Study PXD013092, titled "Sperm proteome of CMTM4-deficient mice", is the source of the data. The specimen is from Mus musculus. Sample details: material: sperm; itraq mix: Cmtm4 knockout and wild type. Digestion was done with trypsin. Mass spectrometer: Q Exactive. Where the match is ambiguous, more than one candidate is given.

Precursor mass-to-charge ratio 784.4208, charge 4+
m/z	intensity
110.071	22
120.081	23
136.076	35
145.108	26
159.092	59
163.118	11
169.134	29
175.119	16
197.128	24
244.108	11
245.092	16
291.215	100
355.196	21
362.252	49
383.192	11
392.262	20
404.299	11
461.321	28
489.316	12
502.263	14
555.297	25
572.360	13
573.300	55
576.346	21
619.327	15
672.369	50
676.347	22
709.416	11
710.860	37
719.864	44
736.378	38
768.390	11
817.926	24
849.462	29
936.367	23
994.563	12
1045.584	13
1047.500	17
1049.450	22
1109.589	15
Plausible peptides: {"(itraq4)-YK(itraq4)EWVDQNSPVLLNDPVLC(cam)DVAK(itraq4)": "99%"}
Chemical formula: C133[13C]9H224N33[15N]3O41S | Theoretical neutral mass: 3133.6483 Da | Error: +1.8 ppm | Explained intensity: 64% | Bond coverage: 15 of 22 | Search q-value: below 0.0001 | Measured neutral mass: 3133.654 Da | Residues whose order the peaks leave open: Y1-E3, W4-V5, L12-D15, P16-V17
Peak annotations:
110.071	22	unassigned
120.081	23	unassigned
136.076	35	imm. Y
145.108	26	tag ion
159.092	59	imm. W
163.118	11	unassigned
169.134	29	int PV-CO
175.119	16	unassigned
197.128	24	int PV
244.108	11	unassigned
245.092	16	unassigned
291.215	100	y1
355.196	21	unassigned
362.252	49	y2
383.192	11	unassigned
392.262	20	unassigned
404.299	11	unassigned
461.321	28	y3
489.316	12	unassigned
502.263	14	unassigned
555.297	25	b6++
572.360	13	unassigned
573.300	55	unassigned
576.346	21	y4
619.327	15	b7++
672.369	50	unassigned
676.347	22	b8++
709.416	11	b3
710.860	37	b9-H2O++
719.864	44	b9++
736.378	38	y5
768.390	11	b10++
817.926	24	b11++
849.462	29	y6
936.367	23	unassigned
994.563	12	b5
1045.584	13	y8
1047.500	17	unassigned
1049.450	22	unassigned
1109.589	15	b6